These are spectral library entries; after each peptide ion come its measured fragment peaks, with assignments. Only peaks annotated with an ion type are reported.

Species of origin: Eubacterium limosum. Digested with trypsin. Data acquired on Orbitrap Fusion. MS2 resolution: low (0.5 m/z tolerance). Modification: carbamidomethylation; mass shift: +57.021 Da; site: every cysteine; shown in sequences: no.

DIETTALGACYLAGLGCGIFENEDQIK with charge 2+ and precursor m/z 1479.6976
mz 746.50 | intensity 8 | id y6
mz 875.54 | intensity 6 | id y7
mz 1022.51 | intensity 34 | id y8
mz 1023.56 | intensity 18 | id y8 M+1
mz 1192.60 | intensity 23 | id y10
mz 1193.61 | intensity 12 | id y10 M+1
mz 1195.72 | intensity 7 | id b11
mz 1250.69 | intensity 6 | id y23^2
mz 1308.78 | intensity 11 | id b12
mz 1309.71 | intensity 10 | id b12 M+1
mz 1352.82 | intensity 20 | id y11
mz 1353.69 | intensity 6 | id y11 M+1
mz 1379.55 | intensity 30 | id b13
mz 1380.65 | intensity 12 | id b13 M+1
mz 1409.68 | intensity 100 | id y12
mz 1410.64 | intensity 63 | id y12 M+1
mz 1418.74 | intensity 12 | id b14-H2O
mz 1419.76 | intensity 6 | id b14-H2O M+1
mz 1436.75 | intensity 13 | id b14
mz 1437.68 | intensity 7 | id b14 M+1
mz 1522.84 | intensity 11 | id y13
mz 1523.72 | intensity 6 | id y13 M+1
mz 1531.80 | intensity 25 | id b15-H2O
mz 1532.79 | intensity 17 | id b15-H2O M+1
mz 1549.81 | intensity 29 | id b15
mz 1550.89 | intensity 25 | id b15 M+1
mz 1579.82 | intensity 86 | id y14
mz 1580.83 | intensity 65 | id y14 M+1
mz 1606.88 | intensity 9 | id b16
mz 1607.82 | intensity 6 | id b16 M+1
mz 1650.80 | intensity 40 | id y15
mz 1651.86 | intensity 33 | id y15 M+1
mz 1763.99 | intensity 16 | id y16
mz 1764.93 | intensity 9 | id y16 M+1
mz 1766.90 | intensity 8 | id b17
mz 1926.98 | intensity 8 | id y17
mz 1936.97 | intensity 24 | id b19
mz 1937.94 | intensity 15 | id b19 M+1
Confidence: 99%

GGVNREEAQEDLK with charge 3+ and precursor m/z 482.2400
mz 214.05 | intensity 12 | id b3
mz 260.17 | intensity 38 | id y2
mz 316.80 | intensity 9 | id y5^2
mz 362.72 | intensity 17 | id b7-H2O^2
mz 371.71 | intensity 15 | id b7^2
mz 398.23 | intensity 7 | id b8-H2O^2
mz 407.08 | intensity 34 | id b8^2
mz 471.27 | intensity 39 | id b9^2
mz 476.39 | intensity 55 | id precursor-H2O^3
mz 504.24 | intensity 21 | id y4
mz 559.33 | intensity 17 | id y9^2
mz 593.35 | intensity 64 | id b11^2
mz 616.51 | intensity 100 | id y10^2
mz 632.31 | intensity 41 | id y5
mz 633.28 | intensity 9 | id y5 M+1
mz 666.06 | intensity 30 | id y11^2
mz 703.31 | intensity 41 | id y6
mz 704.32 | intensity 14 | id y6 M+1
mz 742.25 | intensity 17 | id b7
Confidence: 99%

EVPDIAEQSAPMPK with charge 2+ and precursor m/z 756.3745
mz 229.12 | intensity 3 | id b2
mz 244.06 | intensity 4 | id y2
mz 472.18 | intensity 27 | id y4
mz 543.29 | intensity 9 | id y5
mz 554.16 | intensity 4 | id b5
mz 642.36 | intensity 100 | id y12^2
mz 741.34 | intensity 8 | id y7-NH3
mz 747.54 | intensity 15 | id precursor-H2O^2
mz 887.48 | intensity 7 | id y8
mz 958.46 | intensity 9 | id y9
mz 969.46 | intensity 6 | id b9
mz 1040.46 | intensity 8 | id b10
mz 1041.45 | intensity 5 | id b10 M+1
mz 1268.61 | intensity 5 | id b12
Confidence: 98%

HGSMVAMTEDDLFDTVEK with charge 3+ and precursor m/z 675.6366
mz 276.14 | intensity 10 | id y2
mz 375.14 | intensity 10 | id y3
mz 408.24 | intensity 9 | id b8^2
mz 463.83 | intensity 27 | id b9-H2O^2
mz 472.73 | intensity 8 | id b9^2
mz 476.24 | intensity 21 | id y4
mz 573.28 | intensity 11 | id y5-H2O
mz 583.18 | intensity 16 | id b6
mz 591.22 | intensity 50 | id y5
mz 592.10 | intensity 21 | id y5 M+1
mz 605.98 | intensity 7 | id y10^2
mz 644.21 | intensity 64 | id b12^2
mz 656.42 | intensity 17 | id y11^2
mz 669.70 | intensity 34 | id precursor-H2O^3
mz 708.97 | intensity 22 | id b13-H2O^2
mz 714.26 | intensity 29 | id b7
mz 715.29 | intensity 9 | id b7 M+1
mz 717.93 | intensity 73 | id b13^2
mz 720.31 | intensity 10 | id y6-H2O
mz 738.39 | intensity 100 | id y6
mz 739.37 | intensity 29 | id y6 M+1
mz 775.49 | intensity 34 | id b14^2
mz 815.31 | intensity 8 | id b8
mz 826.10 | intensity 31 | id b15^2
mz 851.36 | intensity 10 | id y7
mz 866.41 | intensity 41 | id b16-H2O^2
mz 875.24 | intensity 14 | id b16^2
mz 931.04 | intensity 14 | id b17-H2O^2
mz 939.99 | intensity 68 | id b17^2
mz 966.49 | intensity 12 | id y8
mz 1081.38 | intensity 19 | id y9
mz 1082.40 | intensity 14 | id y9 M+1
mz 1174.41 | intensity 15 | id b11
mz 1175.51 | intensity 10 | id b11 M+1
mz 1210.49 | intensity 9 | id y10
Confidence: 99%